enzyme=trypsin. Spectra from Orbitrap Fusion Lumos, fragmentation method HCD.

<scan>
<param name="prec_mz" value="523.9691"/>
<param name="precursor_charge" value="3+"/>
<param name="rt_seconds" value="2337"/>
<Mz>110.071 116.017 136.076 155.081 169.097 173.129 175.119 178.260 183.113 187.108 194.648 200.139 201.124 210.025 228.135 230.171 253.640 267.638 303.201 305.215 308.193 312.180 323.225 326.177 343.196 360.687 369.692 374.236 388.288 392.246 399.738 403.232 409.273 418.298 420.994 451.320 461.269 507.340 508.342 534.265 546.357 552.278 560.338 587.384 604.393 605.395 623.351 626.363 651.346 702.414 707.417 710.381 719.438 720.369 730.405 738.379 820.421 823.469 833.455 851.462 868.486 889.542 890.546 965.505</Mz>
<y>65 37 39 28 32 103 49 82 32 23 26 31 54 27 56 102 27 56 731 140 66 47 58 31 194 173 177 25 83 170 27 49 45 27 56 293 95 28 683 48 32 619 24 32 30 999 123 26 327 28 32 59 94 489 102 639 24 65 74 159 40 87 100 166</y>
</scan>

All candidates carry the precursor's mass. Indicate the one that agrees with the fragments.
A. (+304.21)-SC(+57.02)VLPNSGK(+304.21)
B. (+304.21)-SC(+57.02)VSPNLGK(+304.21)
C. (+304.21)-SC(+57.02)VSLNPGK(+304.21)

Answer: C

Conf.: 0.99
Identified fragments:
m/z 605.395: y3
m/z 303.201: y3²⁺
m/z 508.342: y2
m/z 738.379: b4
m/z 552.278: b2
m/z 720.369: b4-H2O
m/z 651.346: b3
m/z 451.320: y1
m/z 392.246: b1
m/z 965.505: b6
m/z 851.462: b5
m/z 305.215: whole tag
m/z 623.351: a3
m/z 173.129: int(SL-CO)
m/z 719.438: y4
m/z 833.455: b5-H2O
m/z 823.469: a5
m/z 710.381: a4
m/z 228.135: int(LN)
m/z 201.124: int(SL)
m/z 534.265: b2-H2O
m/z 183.113: int(SL-H2O)
m/z 169.097: int(VS-H2O)
m/z 587.384: y3-H2O
m/z 200.139: int(LN-CO)
m/z 702.414: y4-NH3
m/z 155.081: int(PG)
m/z 187.108: int(VS)